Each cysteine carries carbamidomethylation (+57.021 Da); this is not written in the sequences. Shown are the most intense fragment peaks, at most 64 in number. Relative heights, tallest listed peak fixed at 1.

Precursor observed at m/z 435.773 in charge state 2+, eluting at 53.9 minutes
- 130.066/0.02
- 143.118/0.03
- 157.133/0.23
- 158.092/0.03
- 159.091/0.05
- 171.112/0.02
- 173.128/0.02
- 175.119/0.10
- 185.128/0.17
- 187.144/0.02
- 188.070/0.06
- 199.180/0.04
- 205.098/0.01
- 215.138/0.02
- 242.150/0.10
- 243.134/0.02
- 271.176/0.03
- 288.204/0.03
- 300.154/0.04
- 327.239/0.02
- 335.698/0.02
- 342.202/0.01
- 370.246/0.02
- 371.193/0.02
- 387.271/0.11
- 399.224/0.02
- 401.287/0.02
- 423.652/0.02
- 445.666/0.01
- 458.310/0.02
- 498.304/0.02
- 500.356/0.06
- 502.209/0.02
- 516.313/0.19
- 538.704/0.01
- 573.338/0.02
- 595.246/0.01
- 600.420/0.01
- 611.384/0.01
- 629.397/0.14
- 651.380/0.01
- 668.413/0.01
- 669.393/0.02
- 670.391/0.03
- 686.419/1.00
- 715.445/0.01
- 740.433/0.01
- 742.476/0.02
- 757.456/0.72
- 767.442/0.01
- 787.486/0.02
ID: LAVEAVLR - 70% or LQELVLR - 10% or LALGDLLR - 10%
Neutral mass: 869.531 Da
Assignments, taking the likeliest candidate: 143.12 = internal-AV-28; 157.13 = a2; 158.09 = y1-17; 171.11 = internal-AV; 175.12 = y1; 185.13 = b2; 271.18 = y2-17; 288.20 = y2; 300.15 = internal-AVE; 370.25 = y3-17; 371.19 = internal-AVEA; 387.27 = y3; 399.22 = internal-VEAV; 458.31 = y4; 668.41 = y6-18; 669.39 = y6-17; 686.42 = y6; 740.43 = y7-17; 757.46 = y7

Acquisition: The digestion used trypsin. Tandem mass spectra were obtained on Q Exactive by means of HCD fragmentation.